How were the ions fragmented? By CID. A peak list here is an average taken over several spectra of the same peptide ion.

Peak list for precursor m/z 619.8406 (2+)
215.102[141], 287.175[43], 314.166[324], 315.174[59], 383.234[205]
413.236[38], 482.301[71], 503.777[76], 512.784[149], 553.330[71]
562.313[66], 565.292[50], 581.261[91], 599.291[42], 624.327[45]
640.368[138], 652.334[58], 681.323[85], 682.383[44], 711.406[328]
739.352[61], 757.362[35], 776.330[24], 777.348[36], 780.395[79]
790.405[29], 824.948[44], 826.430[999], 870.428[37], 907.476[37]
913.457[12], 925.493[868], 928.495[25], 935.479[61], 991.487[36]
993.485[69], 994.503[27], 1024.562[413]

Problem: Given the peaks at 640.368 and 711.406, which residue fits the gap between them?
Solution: Between the peaks lies a gap of 71.038, matching alanine (A), for which the residue mass is 71.037.

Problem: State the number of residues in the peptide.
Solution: Number of residues: 12.

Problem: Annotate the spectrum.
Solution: b2+ at 215.102 | b3+ at 314.166 | b3+ isotope at 315.174 | y3+ at 383.234 | b4+ at 413.236 | y4+ at 482.301 | y10-H2O++ at 503.777 | y10++ at 512.784 | y11++ at 562.313 | b6+ at 599.291 | y6+ at 640.368 | y7+ at 711.406 | b8-H2O+ at 739.352 | b8+ at 757.362 | y8+ at 826.430 | y9-H2O+ at 907.476 | y9+ at 925.493 | b10+ at 993.485 | b10+ isotope at 994.503 | y10+ at 1024.562

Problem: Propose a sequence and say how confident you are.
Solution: DVVVDASAVHVK
How sure: near certain